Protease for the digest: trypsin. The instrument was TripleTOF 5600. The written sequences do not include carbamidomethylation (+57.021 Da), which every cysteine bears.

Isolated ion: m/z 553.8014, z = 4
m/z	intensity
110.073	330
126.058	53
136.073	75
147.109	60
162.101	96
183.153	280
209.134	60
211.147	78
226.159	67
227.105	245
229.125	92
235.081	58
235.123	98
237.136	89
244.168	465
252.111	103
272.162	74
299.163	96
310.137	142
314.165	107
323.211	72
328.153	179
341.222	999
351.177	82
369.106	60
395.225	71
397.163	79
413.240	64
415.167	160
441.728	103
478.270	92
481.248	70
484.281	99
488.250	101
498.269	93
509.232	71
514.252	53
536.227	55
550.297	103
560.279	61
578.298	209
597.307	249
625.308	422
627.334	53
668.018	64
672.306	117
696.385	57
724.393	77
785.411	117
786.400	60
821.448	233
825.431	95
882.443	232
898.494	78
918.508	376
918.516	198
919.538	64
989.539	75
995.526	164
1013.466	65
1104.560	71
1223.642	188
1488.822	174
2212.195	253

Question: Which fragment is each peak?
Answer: 244.168 is y2 +PK, 341.222 is y3 +P, 478.270 is y4 +H, 821.448 is y7 +ETI, 918.508 is y8 +P, 989.539 is y9 +A, 1104.560 is y10 +D, 1488.822 is y14, 668.018 is y18^3, 211.147 is b2 +PI, 488.250 is b4 +YN, 625.308 is b5 +H, 825.431 is b7 +VT, 882.443 is b8 +G, 441.728 is b8^2, 995.526 is b9 +L, 498.269 is b9^2, 1223.642 is b11 +LD, 227.105 is internal-PE, 237.136 is internal-HV, 252.111 is internal-NH, 272.162 is internal-TGL, 351.177 is internal-NHV, 413.240 is internal-LLDA, 110.073 is immonium H, 136.073 is immonium Y

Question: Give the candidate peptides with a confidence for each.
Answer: PIYNHVTGLLDAPETIHPPK
Match probability: 99%

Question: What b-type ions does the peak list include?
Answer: b2, b4, b5, b7, b8, b9 and b11.

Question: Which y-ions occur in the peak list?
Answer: y2, y3, y4, y7, y8, y9, y10, y14 and y18.